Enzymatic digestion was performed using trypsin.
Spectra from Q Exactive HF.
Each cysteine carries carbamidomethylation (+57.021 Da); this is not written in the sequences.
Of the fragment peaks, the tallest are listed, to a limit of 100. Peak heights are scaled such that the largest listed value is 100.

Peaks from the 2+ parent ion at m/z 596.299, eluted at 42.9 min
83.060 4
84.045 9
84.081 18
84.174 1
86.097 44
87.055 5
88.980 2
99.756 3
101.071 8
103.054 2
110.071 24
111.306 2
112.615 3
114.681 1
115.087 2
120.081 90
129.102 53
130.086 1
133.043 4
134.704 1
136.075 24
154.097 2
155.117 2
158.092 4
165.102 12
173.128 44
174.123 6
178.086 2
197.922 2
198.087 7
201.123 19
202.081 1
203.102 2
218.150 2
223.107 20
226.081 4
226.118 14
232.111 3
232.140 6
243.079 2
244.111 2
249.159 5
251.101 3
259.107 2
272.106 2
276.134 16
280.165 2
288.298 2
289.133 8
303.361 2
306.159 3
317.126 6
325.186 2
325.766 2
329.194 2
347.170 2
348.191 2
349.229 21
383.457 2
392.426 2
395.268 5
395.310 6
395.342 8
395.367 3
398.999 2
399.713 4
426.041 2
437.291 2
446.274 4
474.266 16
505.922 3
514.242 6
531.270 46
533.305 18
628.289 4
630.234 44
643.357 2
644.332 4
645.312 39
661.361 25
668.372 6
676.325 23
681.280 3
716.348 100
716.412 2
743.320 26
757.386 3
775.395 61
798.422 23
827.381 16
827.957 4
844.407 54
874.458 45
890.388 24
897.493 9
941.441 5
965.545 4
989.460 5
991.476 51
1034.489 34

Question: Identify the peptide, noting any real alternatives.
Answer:
* SLFQANPQMR (almost certain, 99%)

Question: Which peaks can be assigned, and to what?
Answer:
imm. Q-17 84.045
imm. L/I 86.097
imm. N 87.055
imm. Q 101.071
imm. F 120.081
y1-17 158.092
a2 173.128
b2 201.123
internal PQ 226.118
internal FQ 276.134
y2-17 289.133
y2 306.159
internal FQA 347.170
b3 348.191
y4-17 514.242
y4 531.270
y5-17 628.289
y5 645.312
y6 716.348
y7-17 827.381
y7 844.407
y8 991.476

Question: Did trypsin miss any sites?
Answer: Zero missed sites.

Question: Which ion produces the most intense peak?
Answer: That peak, m/z 716.348, is y6: the last 6 residues (ANPQMR), charge 1+.